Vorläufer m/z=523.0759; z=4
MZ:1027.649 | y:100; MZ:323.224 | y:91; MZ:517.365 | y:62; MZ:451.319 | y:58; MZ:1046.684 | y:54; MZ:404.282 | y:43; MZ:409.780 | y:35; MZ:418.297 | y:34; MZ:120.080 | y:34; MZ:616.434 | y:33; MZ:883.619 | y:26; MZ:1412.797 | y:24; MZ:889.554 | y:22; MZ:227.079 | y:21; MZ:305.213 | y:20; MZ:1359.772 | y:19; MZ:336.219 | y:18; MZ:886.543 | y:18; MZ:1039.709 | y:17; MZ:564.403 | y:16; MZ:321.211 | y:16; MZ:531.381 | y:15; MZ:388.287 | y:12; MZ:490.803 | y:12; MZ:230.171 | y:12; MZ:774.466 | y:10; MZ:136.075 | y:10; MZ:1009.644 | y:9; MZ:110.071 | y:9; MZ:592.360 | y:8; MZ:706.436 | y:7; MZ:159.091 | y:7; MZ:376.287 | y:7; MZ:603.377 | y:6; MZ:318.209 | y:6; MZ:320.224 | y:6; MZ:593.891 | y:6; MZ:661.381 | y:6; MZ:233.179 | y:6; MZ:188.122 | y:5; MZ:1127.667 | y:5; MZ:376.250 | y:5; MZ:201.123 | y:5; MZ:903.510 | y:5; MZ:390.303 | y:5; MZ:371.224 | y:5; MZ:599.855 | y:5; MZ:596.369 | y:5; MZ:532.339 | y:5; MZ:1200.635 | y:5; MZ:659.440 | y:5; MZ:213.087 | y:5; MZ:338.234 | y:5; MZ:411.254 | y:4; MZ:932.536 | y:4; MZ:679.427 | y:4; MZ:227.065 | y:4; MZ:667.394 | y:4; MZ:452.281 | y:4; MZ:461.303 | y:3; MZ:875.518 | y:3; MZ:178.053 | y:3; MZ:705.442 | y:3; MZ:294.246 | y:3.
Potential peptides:
- [+304.2071]-ILQDEFGVK[+304.2071]K[+304.2071] - secure
Modifications: a TMTpro tag on the N-terminus, a TMTpro tag on K9 and a TMTpro tag on K10 | Molecular formula: C78[13C]21H164N16[15N]6O25 | Monoisotopic mass: 2088.2765 Da | Error: -0.9 ppm | Intensity explained: 23% | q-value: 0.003 | Order not fixed by the main ion series: G7-V8
Fragment annotation: 451.319 is y1+ +K[+304.2071] | 883.619 is y2+ +K[+304.2071] | 1039.709 is y4+ +GV | 593.891 is y5++ +F | 418.297 is b1+ +[+304.2071]-I | 531.381 is b2+ +L | 659.440 is b3+ +Q | 774.466 is b4+ +D | 903.510 is b5+ +E | 390.303 is a1+ | 875.518 is a5+ | 120.080 is imm F | 305.213 is tag ion

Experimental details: Digestion protease: trypsin. What were the spectra measured on? Orbitrap Exploris 480. Peaks come from MaxQuant's processed lists, in which most multiply charged fragments are given as 1+.